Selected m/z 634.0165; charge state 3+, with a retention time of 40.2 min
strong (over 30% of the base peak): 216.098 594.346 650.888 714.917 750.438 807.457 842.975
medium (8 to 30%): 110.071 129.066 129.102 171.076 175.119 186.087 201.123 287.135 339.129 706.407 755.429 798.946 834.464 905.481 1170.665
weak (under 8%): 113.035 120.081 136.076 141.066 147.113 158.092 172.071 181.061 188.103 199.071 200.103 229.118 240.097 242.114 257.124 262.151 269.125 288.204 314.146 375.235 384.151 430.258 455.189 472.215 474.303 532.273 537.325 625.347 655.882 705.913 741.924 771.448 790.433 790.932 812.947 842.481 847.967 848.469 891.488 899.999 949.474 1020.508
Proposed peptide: TNANAQINTLAGRTSVLR, probability 99%
PTMs: none
Formula: C78H138N28O27
Error: -0.5 ppm
Backbone bonds with an ion: 12 of 17
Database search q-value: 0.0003
What each peak is: 842.98 y16(2+) | 807.46 y15(2+) | 714.92 y13(2+) | 750.44 y14(2+) | 216.10 b2 | 650.89 y12(2+) | 594.35 y11(2+) | 175.12 y1 | 129.07 int(AG) | 287.14 b3 | 186.09 int(NA) | 834.46 y16-17(2+) | 706.41 y13-17(2+) | 1170.67 y11-17 | 798.95 y15-17(2+) | 158.09 y1-17 | 455.19 b5-17 | 900.00 y17(2+) | 474.30 y4 | 842.48 y8-17 | 188.10 a2 | 384.15 b4-17 | 314.15 int(NAQ) | 257.12 int(ANA) | 537.33 y10(2+) | 891.49 y17-17(2+) | 771.45 y7-17 | 199.07 b2-17 | 741.92 y14-17(2+) | 472.22 b5 | 200.10 int(AQ) | 288.20 y2 | 269.13 b3-18 | 430.26 y8(2+) | 705.91 y13-18(2+)

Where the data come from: Sample conditions: organism: Brassica napus; material: rapeseed protein isolate; extract: alkaline extraction, acid precipitation, soluble at pH 7.2, ultrafiltration 3 kDa. Enzymatic digestion was performed using trypsin. The instrument in this experiment was Orbitrap Exploris 480; ions were fragmented by HCD.